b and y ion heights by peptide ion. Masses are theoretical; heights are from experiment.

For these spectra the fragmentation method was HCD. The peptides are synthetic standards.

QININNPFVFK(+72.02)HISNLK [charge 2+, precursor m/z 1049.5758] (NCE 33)
  <147.113, 25> = y1
  <242.150, 38> = b2
  <356.193, 65> = b3
  <461.272, 32> = y4
  <574.356, 28> = y5
  <711.415, 63> = y6
  <911.531, 29> = y7
  <1058.599, 66> = y8
  <1157.668, 24> = y9
  <1401.789, 100> = y11
  <1629.875, 19> = y13

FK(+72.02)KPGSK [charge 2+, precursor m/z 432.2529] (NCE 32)
  <147.113, 27> = y1
  <234.145, 11> = y2
  <287.173, 1> = b4++
  <291.166, 10> = y3
  <315.684, 2> = b5++
  <348.192, 45> = b2
  <358.719, 35> = y6++
  <388.219, 100> = y4
  <476.287, 6> = b3
  <516.314, 92> = y5
  <630.361, 10> = b5
  <716.430, 32> = y6

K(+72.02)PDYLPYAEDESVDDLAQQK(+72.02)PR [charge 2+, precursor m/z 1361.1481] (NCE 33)
  <272.172, 37> = y2
  <298.176, 17> = b2
  <413.203, 75> = b3
  <472.288, 18> = y3
  <576.266, 100> = b4
  <600.346, 19> = y4
  <689.350, 51> = b5
  <799.442, 19> = y6
  <912.526, 72> = y7
  <1016.977, 14> = y17++
  <1027.553, 54> = y8
  <1142.580, 27> = y9
  <1241.648, 24> = y10
  <1328.680, 32> = y11
  <1457.723, 38> = y12
  <1572.750, 32> = y13
  <1701.793, 15> = y14
  <1772.830, 30> = y15

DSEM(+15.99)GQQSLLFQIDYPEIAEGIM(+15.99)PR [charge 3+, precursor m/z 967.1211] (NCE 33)
  <175.119, 35> = y1
  <272.172, 21> = y2
  <332.109, 14> = b3
  <419.207, 14> = y3
  <564.790, 24> = y10++
  <589.313, 38> = y5
  <718.355, 25> = y6
  <789.392, 39> = y7
  <902.476, 17> = y8
  <1031.519, 43> = y9
  <1128.572, 100> = y10
  <1291.635, 14> = y11
  <1406.662, 13> = y12

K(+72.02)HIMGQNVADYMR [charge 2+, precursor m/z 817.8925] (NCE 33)
  <175.119, 7> = y1
  <306.159, 2> = y2
  <338.182, 100> = b2
  <441.219, 1> = b7++
  <451.266, 40> = b3
  <469.223, 26> = y3
  <490.753, 1> = b8++
  <582.307, 5> = b4
  <584.250, 4> = y4
  <639.328, 2> = b5
  <649.305, 1> = y11++
  <655.287, 7> = y5
  <717.834, 15> = y12++
  <754.355, 4> = y6
  <767.387, 2> = b6
  <868.398, 8> = y7
  <881.430, 3> = b7
  <980.498, 2> = b8
  <996.457, 5> = y8
  <1051.535, 1> = b9
  <1053.478, 41> = y9
  <1166.562, 3> = b10
  <1184.519, 77> = y10
  <1297.603, 66> = y11
  <1329.626, 1> = b11
  <1434.662, 3> = y12
  <1460.666, 1> = b12

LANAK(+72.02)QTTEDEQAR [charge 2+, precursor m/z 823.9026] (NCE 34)
  <175.119, 47> = y1
  <185.128, 20> = b2
  <246.156, 7> = y2
  <299.171, 39> = b3
  <370.208, 26> = b4
  <374.215, 10> = y3
  <503.257, 32> = y4
  <570.325, 13> = b5
  <618.284, 15> = y5
  <747.327, 17> = y6
  <848.374, 41> = y7
  <900.479, 6> = b8
  <949.422, 100> = y8
  <1077.481, 93> = y9
  <1277.597, 63> = y10
  <1348.634, 31> = y11
  <1462.677, 12> = y12

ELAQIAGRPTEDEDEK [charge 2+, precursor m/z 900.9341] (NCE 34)
  <147.113, 44> = y1
  <243.134, 52> = b2
  <276.155, 65> = y2
  <314.171, 20> = b3
  <391.182, 23> = y3
  <442.230, 32> = b4
  <520.225, 26> = y4
  <555.314, 8> = b5
  <623.781, 4> = y11++
  <635.252, 15> = y5
  <680.323, 5> = y12++
  <744.352, 14> = y13++
  <764.294, 5> = y6
  <779.871, 38> = y14++
  <836.413, 10> = y15++
  <839.473, 28> = b8
  <865.342, 3> = y7
  <962.395, 33> = y8
  <1037.574, 4> = b10
  <1118.496, 10> = y9
  <1166.616, 10> = b11
  <1175.517, 46> = y10
  <1246.555, 100> = y11
  <1281.643, 52> = b12
  <1359.639, 53> = y12
  <1410.686, 18> = b13
  <1487.697, 19> = y13
  <1525.713, 88> = b14
  <1558.734, 17> = y14
  <1654.755, 19> = b15

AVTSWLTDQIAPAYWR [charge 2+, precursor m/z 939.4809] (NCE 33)
  <171.113, 20> = b2
  <175.119, 30> = y1
  <272.160, 39> = b3
  <361.198, 17> = y2
  <524.262, 11> = y3
  <545.272, 5> = b5
  <692.352, 92> = y5
  <763.389, 72> = y6
  <876.473, 34> = y7
  <1004.531, 48> = y8
  <1119.558, 47> = y9
  <1220.606, 100> = y10
  <1333.690, 75> = y11
  <1519.769, 15> = y12
  <1606.801, 6> = y13

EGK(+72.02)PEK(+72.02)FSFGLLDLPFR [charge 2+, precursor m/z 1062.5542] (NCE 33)
  <175.119, 18> = y1
  <322.187, 4> = y2
  <387.187, 63> = b3
  <419.240, 47> = y3
  <532.324, 100> = y4
  <613.283, 3> = b5
  <647.351, 24> = y5
  <760.435, 19> = y6
  <813.399, 5> = b6
  <869.464, 13> = y14++
  <873.519, 9> = y7
  <930.541, 44> = y8
  <960.467, 3> = b7
  <1077.609, 33> = y9
  <1164.641, 78> = y10
  <1311.710, 68> = y11
  <1511.826, 25> = y12
  <1640.868, 9> = y13
  <1737.921, 52> = y14

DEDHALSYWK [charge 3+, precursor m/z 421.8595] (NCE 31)
  <147.113, 77> = y1
  <245.077, 16> = b2
  <248.631, 11> = y3++
  <249.085, 6> = b4++
  <284.604, 4> = b5++
  <292.147, 17> = y4++
  <333.192, 87> = y2
  <360.104, 1> = b3
  <452.737, 31> = y7++
  <496.255, 43> = y3
  <497.163, 27> = b4
  <510.251, 57> = y8++
  <559.233, 1> = b9++
  <568.200, 33> = b5
  <574.772, 11> = y9++
  <583.287, 100> = y4
  <681.284, 5> = b6
  <696.372, 29> = y5
  <767.409, 36> = y6
  <768.316, 5> = b7
  <904.468, 1> = y7
  <931.379, 2> = b8

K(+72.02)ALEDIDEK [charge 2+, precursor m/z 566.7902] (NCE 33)
  <147.113, 87> = y1
  <272.160, 40> = b2
  <276.155, 100> = y2
  <385.245, 6> = b3
  <391.182, 4> = y3
  <431.214, 44> = y7++
  <504.266, 3> = y4
  <629.314, 8> = b5
  <861.420, 17> = y7
  <932.457, 10> = y8

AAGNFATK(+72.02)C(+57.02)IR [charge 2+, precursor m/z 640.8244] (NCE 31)
  <143.081, 100> = b2
  <175.119, 75> = y1
  <200.103, 34> = b3
  <288.203, 21> = y2
  <314.146, 47> = b4
  <461.214, 23> = b5
  <497.227, 1> = b9++
  <532.251, 10> = b6
  <553.769, 1> = b10++
  <569.787, 2> = y9++
  <633.299, 4> = b7
  <1138.567, 16> = y9